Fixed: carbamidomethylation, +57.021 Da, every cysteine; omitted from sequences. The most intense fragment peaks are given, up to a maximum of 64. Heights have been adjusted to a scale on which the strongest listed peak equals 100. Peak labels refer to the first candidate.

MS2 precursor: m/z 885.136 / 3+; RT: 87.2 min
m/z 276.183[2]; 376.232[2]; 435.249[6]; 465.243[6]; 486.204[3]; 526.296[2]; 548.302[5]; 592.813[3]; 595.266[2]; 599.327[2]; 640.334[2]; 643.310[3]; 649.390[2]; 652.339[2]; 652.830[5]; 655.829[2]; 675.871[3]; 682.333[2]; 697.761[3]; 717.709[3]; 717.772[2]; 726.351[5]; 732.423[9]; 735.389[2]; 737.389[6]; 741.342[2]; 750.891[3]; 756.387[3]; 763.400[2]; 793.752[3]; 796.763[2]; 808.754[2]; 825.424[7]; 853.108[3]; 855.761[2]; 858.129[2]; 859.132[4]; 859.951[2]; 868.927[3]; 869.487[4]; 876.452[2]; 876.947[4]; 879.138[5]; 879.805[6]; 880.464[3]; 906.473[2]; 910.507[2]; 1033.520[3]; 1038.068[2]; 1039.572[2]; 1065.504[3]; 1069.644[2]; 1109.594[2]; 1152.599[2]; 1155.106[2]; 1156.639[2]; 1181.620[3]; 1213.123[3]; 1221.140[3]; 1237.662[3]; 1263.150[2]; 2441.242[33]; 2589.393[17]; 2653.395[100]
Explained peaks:
435.249	y8 2+
465.243	b4
526.296	b9 2+
548.302	y5
652.339	y12 2+
675.871	b12 2+
726.351	b6
732.423	y7
737.389	y14 2+
825.424	b7
869.487	y8
879.138	p-H2O 3+
906.473	y17-NH3 2+
1038.068	y19 2+
1152.599	y21 2+
1156.639	y11
1181.620	b22-NH3 2+
1221.140	y22 2+
1237.662	b11
2441.242	y22
2653.395	p
Assignment: VIHDNFVIIEGLM[+15.9949]STVHAITATQK
Confidence in the match: almost certain
Calculated mass: 2652.3945 Da
Explained intensity: 63%
Backbone bonds with an ion: 14 of 23
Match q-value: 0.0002
Observed mass: 2652.386 Da
Stretches of unproven order: V1-I2, S14-V16, A18-I19, T20-K24

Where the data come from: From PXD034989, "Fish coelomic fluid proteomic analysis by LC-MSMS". The peptides come from proteins digested with trypsin. Acquisition instrument: timsTOF Pro.